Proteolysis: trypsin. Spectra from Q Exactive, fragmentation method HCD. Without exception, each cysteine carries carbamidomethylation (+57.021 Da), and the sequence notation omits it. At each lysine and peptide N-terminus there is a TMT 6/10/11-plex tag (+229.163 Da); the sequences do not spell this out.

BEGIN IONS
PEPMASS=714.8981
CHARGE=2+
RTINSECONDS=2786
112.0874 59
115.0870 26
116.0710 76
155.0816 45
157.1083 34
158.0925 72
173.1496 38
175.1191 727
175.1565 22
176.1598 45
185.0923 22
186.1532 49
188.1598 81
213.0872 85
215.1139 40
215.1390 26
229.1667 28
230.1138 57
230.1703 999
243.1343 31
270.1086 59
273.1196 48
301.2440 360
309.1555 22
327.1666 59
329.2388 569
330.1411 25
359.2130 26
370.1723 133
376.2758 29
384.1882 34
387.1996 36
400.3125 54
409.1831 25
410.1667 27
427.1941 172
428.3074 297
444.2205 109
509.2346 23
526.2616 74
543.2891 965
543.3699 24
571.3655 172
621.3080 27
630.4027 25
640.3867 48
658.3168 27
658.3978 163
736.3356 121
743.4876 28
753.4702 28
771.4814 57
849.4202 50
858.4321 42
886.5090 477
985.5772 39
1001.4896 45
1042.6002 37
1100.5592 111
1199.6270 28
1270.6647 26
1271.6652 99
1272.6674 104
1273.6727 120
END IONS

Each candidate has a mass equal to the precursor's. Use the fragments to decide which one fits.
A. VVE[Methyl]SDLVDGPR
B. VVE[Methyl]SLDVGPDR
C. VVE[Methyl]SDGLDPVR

Answer: B
Matched fragment ions of the b and y series: 12 for A, 16 for B and 8 for C.

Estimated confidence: high, 90%
Annotated peaks: 175.12 [y1], 387.20 [y3], 444.22 [y4], 543.29 [y5], 658.32 [y6], 858.43 [y8], 1001.49 [y9], 1100.56 [y10], 329.24 [b1], 428.31 [b2], 571.37 [b3], 658.40 [b4], 771.48 [b5], 886.51 [b6], 985.58 [b7], 1042.60 [b8], 157.11 [y1-H2O], 158.09 [y1-NH3], 273.12 [y2-NH3], 370.17 [y3-NH3], 427.19 [y4-NH3], 526.26 [y5-NH3], 640.39 [b4-H2O], 753.47 [b5-H2O], 301.24 [a1], 400.31 [a2], 543.37 [a3], 630.40 [a4], 743.49 [a5], 155.08 [GP internal], 185.09 [PD-CO internal], 213.09 [PD internal], 215.14 [VE[Methyl]-CO internal], 243.13 [VE[Methyl] internal], 270.11 [GPD internal], 112.09 [imm R-NH3], 230.17 [intact tag]